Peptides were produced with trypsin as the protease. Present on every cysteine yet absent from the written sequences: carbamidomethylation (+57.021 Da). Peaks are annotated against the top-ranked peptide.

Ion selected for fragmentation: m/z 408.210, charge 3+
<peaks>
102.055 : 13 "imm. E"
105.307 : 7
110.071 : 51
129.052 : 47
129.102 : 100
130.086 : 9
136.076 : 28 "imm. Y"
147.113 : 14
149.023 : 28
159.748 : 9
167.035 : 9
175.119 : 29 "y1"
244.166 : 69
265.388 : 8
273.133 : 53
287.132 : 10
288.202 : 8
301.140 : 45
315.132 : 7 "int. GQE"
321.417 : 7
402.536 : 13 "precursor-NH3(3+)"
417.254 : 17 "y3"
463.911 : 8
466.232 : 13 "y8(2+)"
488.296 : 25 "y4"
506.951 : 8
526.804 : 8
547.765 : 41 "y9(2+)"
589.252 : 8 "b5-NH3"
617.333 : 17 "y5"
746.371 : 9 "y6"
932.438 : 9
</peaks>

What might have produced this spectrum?
#1 KYGQEEANKR, probability 99%